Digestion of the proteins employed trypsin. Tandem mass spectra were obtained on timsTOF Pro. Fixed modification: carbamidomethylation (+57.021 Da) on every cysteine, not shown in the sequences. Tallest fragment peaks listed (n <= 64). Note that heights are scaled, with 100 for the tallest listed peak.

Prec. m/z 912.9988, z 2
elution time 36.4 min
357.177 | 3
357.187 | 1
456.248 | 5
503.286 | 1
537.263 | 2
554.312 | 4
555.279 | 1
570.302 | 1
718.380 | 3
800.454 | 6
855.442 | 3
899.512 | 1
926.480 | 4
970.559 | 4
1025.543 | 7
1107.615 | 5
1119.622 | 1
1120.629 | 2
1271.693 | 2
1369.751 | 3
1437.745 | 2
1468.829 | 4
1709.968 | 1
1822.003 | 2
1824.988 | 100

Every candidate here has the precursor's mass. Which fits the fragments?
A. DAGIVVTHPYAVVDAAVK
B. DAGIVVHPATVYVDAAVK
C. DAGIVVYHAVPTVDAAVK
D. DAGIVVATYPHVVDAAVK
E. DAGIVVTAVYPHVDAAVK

C
How many b and y ions does each candidate match? 7 for A, 7 for B, 16 for C, 7 for D and 7 for E.

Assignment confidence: 99%
Annotated peaks:
ion	m/z
b4	357.177
b5	456.248
y5	503.286
y11²⁺	554.312
int PTVDAA	555.279
b7	718.380
y8	800.454
b8	855.442
y9	899.512
b9	926.480
y10	970.559
b10	1025.543
y11	1107.615
y13	1369.751
b14	1437.745
y14	1468.829
y17	1709.968
precursor	1824.988